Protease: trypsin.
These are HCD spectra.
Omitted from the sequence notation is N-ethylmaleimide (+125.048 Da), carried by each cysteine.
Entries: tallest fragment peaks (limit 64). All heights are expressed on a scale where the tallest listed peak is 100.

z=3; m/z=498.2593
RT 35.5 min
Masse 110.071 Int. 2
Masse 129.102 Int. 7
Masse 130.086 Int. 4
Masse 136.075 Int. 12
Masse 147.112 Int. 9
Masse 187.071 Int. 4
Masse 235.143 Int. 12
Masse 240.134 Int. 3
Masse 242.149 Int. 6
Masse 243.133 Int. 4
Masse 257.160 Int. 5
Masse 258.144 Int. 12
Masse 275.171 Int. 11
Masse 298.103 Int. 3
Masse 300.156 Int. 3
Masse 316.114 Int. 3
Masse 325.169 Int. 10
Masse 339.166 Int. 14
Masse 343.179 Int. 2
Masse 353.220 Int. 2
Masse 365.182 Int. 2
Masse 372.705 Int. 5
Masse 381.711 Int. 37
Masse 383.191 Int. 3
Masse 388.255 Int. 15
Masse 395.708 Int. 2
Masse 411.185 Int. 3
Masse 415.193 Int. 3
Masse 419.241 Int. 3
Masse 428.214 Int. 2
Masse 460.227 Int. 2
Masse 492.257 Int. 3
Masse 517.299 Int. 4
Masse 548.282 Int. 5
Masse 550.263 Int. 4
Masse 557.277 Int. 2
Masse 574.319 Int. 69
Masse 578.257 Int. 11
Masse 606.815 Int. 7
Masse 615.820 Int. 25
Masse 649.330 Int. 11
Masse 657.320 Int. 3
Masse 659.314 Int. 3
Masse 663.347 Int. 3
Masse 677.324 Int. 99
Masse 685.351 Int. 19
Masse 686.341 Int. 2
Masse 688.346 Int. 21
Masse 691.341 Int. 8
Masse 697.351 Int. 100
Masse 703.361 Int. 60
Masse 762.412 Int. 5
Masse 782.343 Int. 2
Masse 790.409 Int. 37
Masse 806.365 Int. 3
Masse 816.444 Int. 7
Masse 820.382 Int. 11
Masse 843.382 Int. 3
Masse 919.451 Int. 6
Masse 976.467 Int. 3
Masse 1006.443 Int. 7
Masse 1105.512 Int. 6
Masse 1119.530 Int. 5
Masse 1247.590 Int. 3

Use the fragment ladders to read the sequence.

From precursor m/z 498.2593 and charge 3+, the neutral mass comes to 1491.756 Da.

We read the y series from the C-terminus, starting from water plus a proton (19.018):
y1 147.112: +128.094 = K
y2 275.171: +128.059 = Q
y3 388.255: +113.084 = L/I
y4 517.299: +129.044 = E
y5 574.319: +57.020 = G
y6 703.361: +129.042 = E
y7 816.444: +113.083 = L/I
From the final y ion to the full peptide (MH+): 676.32 = residues not identified by this step

b ions: N-terminus first, starting mass one proton (1.007):
b(n) 419.241: +418.234 = residues not identified by this step
b(n) 548.282: +129.041 = E
b(n) 677.324: +129.042 = E
b(n) 790.409: +113.085 = L/I
b(n) 919.451: +129.042 = E
b(n) 976.467: +57.016 = G
b(n) 1105.512: +129.045 = E
Last b ion to MH+ minus water: 369.24 = residues not identified by this step

From these steps alone: <gap 418.234>EELEGELQK. L = Leu or Ile.

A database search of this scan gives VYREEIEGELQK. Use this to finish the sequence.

- VYR: calculated 418.233, observed 418.234
The peptide's calculated mass is 1491.757 Da.

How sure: very strong
Ion assignments:
* 129.10 = y1-18
* 130.09 = y1-17
* 136.08 = imm Y
* 147.11 = y1
* 187.07 = internal-EG
* 235.14 = a2
* 242.15 = internal-LQ
* 243.13 = internal-EI
* 257.16 = y2-18
* 258.14 = y2-17
* 275.17 = y2
* 298.10 = internal-EGE-18
* 300.16 = internal-IEG
* 316.11 = internal-EGE
* 339.17 = b5(2+)
* 343.18 = y6-18(2+)
* 388.26 = y3
* 395.71 = b6(2+)
* 415.19 = internal-REE
* 419.24 = b3
* 428.21 = internal-GELQ
* 460.23 = b7(2+)
* 492.26 = precursor-18(3+)
* 517.30 = y4
* 548.28 = b4
* 574.32 = y5
* 578.26 = internal-YREE
* 606.82 = y10-18(2+)
* 615.82 = y10(2+)
* 649.33 = a5
* 659.31 = b5-18
* 677.32 = b5
* 685.35 = y6-18
* 686.34 = y6-17
* 688.35 = y11-18(2+)
* 697.35 = y11(2+)
* 703.36 = y6
* 762.41 = a6
* 790.41 = b6
* 816.44 = y7
* 919.45 = b7
* 976.47 = b8
* 1105.51 = b9